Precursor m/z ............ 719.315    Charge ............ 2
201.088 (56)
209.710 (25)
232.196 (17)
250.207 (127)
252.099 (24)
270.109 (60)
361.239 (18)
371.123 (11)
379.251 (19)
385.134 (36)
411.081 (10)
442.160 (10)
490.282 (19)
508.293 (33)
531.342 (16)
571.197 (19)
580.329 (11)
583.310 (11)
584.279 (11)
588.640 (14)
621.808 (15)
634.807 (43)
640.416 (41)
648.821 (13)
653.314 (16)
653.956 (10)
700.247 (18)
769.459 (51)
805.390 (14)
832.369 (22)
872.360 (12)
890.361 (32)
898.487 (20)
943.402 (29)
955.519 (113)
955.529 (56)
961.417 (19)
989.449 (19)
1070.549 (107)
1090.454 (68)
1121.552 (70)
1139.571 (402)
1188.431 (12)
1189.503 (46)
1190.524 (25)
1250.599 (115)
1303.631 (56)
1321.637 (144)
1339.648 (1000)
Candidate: AES[+79.9663]DGEEK[+4.0251]EEVK[+4.0251]
Match confidence: 0.99
Mods: phosphorylation on S3, a SILAC label on K8 and a SILAC label on K12
Formula: C54H81[2H]8N14O29P
Explained intensity: 42%
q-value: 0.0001
Protein: Small subunit processome component 20 homolog (UTP20, O75691)
Species: Homo sapiens
Order not shown by the fragments: A1-E2, G5-E6, V11-K12
Peak identities: 250.207 = y2 +VK[+4.0251], 379.251 = y3 +E, 508.293 = y4 +E, 640.416 = y5 +K[+4.0251], 769.459 = y6 +E, 955.519 = y8 +GE, 1070.549 = y9 +D, 201.088 = b2 +AE, 1188.431 = b10, 232.196 = y2-18, 361.239 = y3-18, 490.282 = y4-18, 1139.571 = y10-98, 634.807 = y11-98^2, 270.109 = b3-98, 385.134 = b4-98, 442.160 = b5-98, 571.197 = b6-98, 700.247 = b7-98, 832.369 = b8-98, 961.417 = b9-98, 1090.454 = b10-98

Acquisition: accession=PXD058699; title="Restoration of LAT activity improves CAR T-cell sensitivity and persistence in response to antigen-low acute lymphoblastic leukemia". Sample: Homo sapiens. The digestion used trypsin. MS used: Q Exactive HF-X. The software merged each recognised isotope cluster into one peak at charge 1.